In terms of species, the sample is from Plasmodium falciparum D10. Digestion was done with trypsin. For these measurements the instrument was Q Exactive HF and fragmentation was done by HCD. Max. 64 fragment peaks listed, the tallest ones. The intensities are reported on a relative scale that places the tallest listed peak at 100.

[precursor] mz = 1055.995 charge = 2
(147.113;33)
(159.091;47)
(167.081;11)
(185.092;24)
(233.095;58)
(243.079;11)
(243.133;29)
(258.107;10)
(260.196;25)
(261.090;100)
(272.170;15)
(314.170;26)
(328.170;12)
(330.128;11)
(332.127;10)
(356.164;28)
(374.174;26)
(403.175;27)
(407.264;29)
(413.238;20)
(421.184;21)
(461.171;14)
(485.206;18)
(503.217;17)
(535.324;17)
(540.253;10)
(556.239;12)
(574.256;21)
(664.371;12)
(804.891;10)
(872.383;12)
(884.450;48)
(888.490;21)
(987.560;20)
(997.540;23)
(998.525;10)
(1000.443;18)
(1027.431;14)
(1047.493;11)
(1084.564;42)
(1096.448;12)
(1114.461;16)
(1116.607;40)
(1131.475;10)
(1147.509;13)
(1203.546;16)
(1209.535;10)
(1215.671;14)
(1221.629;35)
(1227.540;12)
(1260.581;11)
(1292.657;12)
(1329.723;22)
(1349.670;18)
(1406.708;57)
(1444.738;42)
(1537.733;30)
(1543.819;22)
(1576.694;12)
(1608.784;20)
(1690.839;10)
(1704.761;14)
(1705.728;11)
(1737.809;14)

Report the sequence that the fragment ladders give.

The precursor m/z of 1055.995 at charge 2+ translates to a neutral mass of 2109.975 Da.

y series, C-terminal end first, starting from the mass of water plus a proton (19.018):
y1 147.113: +128.095 = K
y2 260.196: +113.083 = L/I
y3 407.264: +147.068 = F
y4 535.324: +128.060 = Q
y5 664.371: +129.047 = E
y7 884.450: +220.079 = a gap, perhaps G + Y
y8 997.540: +113.090 = L/I
y9 1084.564: +87.024 = S
y10 1221.629: +137.065 = H
y11 1292.657: +71.028 = A
y12 1349.670: +57.013 = G
y13 1406.708: +57.038 = G
y14 1537.733: +131.025 = M
y15 1608.784: +71.051 = A
y16 1737.809: +129.025 = E
Final y -> MH+: 373.17 = an unread stretch

Starting from a proton (1.007), the b series reads from the N-terminus:
b2 261.090: +260.083 = a gap, perhaps E + M
b3 374.174: +113.084 = L/I
b4 503.217: +129.043 = E
b5 574.256: +71.039 = A
b? 1027.431: +453.175 = an unread stretch
b? 1114.461: +87.030 = S
b? 1227.540: +113.079 = L/I

Result: <260.083>LEAMGGAHSL<220.079>EQFLK, incomplete where a mass is shown. L is written for L/I.

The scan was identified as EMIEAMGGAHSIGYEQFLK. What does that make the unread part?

The gap of 260.083 is EM, calculated 260.083.
The gap of 220.079 is GY, calculated 220.085.
Total: 2109.986 Da calculated, 2109.975 Da from the precursor.

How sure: 0.90
Labelled peaks: 147.113 y(1) | 233.095 a(2) | 243.079 b(2)-H2O | 243.133 int IE | 258.107 int EQ | 260.196 y(2) | 261.090 b(2) | 314.170 int IEA | 332.127 int EAM | 356.164 b(3)-H2O | 374.174 b(3) | 407.264 y(3) | 485.206 b(4)-H2O | 503.217 b(4) | 535.324 y(4) | 556.239 b(5)-H2O | 574.256 b(5) | 664.371 y(5) | 804.891 y(15) 2+ | 884.450 y(7) | 997.540 y(8) | 1027.431 b(10) | 1047.493 precursor-NH3 2+ | 1084.564 y(9) | 1096.448 b(11)-H2O | 1114.461 b(11) | 1209.535 b(12)-H2O | 1221.629 y(10) | 1227.540 b(12) | 1292.657 y(11) | 1349.670 y(12) | 1406.708 y(13) | 1537.733 y(14) | 1576.694 b(15) | 1608.784 y(15) | 1704.761 b(16) | 1737.809 y(16)